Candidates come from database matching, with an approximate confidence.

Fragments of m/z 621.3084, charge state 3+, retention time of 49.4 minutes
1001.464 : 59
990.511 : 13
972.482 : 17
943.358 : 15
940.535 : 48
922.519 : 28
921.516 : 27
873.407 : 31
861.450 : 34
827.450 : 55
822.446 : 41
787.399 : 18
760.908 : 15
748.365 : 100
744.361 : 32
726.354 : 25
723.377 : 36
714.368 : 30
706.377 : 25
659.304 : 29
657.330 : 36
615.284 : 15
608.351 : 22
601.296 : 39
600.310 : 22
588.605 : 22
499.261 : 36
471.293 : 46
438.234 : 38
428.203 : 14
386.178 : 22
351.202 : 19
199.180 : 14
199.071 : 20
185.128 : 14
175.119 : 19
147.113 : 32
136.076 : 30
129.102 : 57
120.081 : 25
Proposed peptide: RDNLTGSEQIFYSGFK, very strong
PTMs: none; Calculated monoisotopic mass: 1860.9006 Da; Precursor mass error: +1.5 ppm; Share of listed intensity explained: 55%; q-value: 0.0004; Protein: Tol-Pal system protein TolQ (tolQ, P0ABV0); Taxon: Escherichia coli
Fragment matches: 120.081 is Imm-F | 129.102 is y1-H2O | 136.076 is Imm-Y | 147.113 is y1 | 351.202 is y3 | 386.178 is b3 | 428.203 is b8-H2O(2+) | 438.234 is y4 | 499.261 is b4 | 600.310 is b5 | 601.296 is y5 | 657.330 is b6 | 726.354 is b7-H2O | 744.361 is b7 | 748.365 is y6 | 861.450 is y7 | 873.407 is b8 | 972.482 is y8-NH3 | 1001.464 is b9

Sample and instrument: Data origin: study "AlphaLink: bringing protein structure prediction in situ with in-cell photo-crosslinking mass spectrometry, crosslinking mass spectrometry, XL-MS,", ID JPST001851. The material is from Escherichia coli. Escherichia coli K12 cells were grown with the photo-reactive amino acid photo-leucine and UV crosslinked in vivo; the membrane fraction was digested and crosslinked peptides enriched by strong cation exchange and size-exclusion chromatography. The crosslinks serve as distance restraints for AlphaLink, a modified AlphaFold2 that integrates experimental contacts into structure prediction. Recorded for this sample: run type: fraction series; strain: K12; material: cells; treatment: photo-leucine labelling and in-cell UV crosslinking; dose: 0.75 mM photo-leucine; time: 22 h growth; medium: M9 minimal medium with 0.2% glucose; extract: membrane fraction, crosslinked peptides enriched by SCX and SEC; fraction: SCX20_SEC10. For digestion, trypsin was used. What were the spectra measured on? Orbitrap Fusion Lumos.